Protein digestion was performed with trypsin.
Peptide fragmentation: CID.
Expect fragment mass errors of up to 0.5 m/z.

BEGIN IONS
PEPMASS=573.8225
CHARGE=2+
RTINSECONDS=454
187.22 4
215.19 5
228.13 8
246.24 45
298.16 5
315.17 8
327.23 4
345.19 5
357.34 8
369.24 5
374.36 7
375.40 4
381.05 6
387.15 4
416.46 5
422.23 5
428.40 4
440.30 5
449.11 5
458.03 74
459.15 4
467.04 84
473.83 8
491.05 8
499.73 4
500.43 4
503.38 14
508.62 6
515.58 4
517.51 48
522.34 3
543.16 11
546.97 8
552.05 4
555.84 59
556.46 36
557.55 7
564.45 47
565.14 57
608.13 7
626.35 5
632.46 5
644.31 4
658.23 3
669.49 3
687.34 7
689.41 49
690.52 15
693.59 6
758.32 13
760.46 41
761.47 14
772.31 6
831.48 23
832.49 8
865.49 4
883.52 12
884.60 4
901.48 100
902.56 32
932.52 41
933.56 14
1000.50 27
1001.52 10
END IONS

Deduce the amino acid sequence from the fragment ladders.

The precursor, m/z 573.8225 with charge state 2+, has neutral mass 1145.630 Da.

y fragments, read from the C-terminus, starting with one water and one proton (19.018):
y2 246.24: +227.22 = possibly A + R, or K/Q + V, or L/I + N (order not shown)
y4 503.38: +257.14 = possibly A + W, or E + K/Q, or R + T (order not shown)
y5 632.46: +129.08 = E
y6 689.41: +56.95 = G
y7 760.46: +71.05 = A
y8 831.48: +71.02 = A
y9 932.52: +101.04 = T
Difference between MH+ and the last y ion: 214.12 = possibly D + V, or L/I + T (order not shown)

Start at 1.007 (a proton) and follow the b series from the N-terminus:
b2 215.19: +214.18 = possibly D + V, or L/I + T (order not shown)
b4 387.15: +171.96 = possibly A + T, or D + G (order not shown)
b(n) 644.31: +257.16 = possibly A + W, or E + K/Q, or R + T (order not shown)
b(n) 772.31: +128.00 = K/Q
b(n) 901.48: +129.17 = E
b(n) 1000.50: +99.02 = V
Step from the final b ion to the whole peptide (MH+ - H2O): 128.13 = K/Q

Combined: [214.18]TAAGE(K/Q)EV(K/Q). These steps give only the mass of each gap.

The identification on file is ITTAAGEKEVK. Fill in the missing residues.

The gap of 214.18 is IT, calculated 214.132.
Calculated mass 1145.629 Da; observed 1145.630 Da.

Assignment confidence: 0.99
Labelled peaks: 187.22: a2; 215.19: b2; 228.13: y2-H2O; 246.24: y2; 298.16: b3-H2O; 345.19: y6 2+; 369.24: b4-H2O; 387.15: b4; 440.30: b5-H2O; 467.04: y9 2+; 503.38: y4; 517.51: y10 2+; 565.14: precursor-H2O 2+; 626.35: b7-H2O; 632.46: y5; 644.31: b7; 689.41: y6; 690.52: y6 M+1; 760.46: y7; 761.47: y7 M+1; 772.31: b8; 831.48: y8; 832.49: y8 M+1; 883.52: b9-H2O; 901.48: b9; 902.56: b9 M+1; 932.52: y9; 933.56: y9 M+1; 1000.50: b10; 1001.52: b10 M+1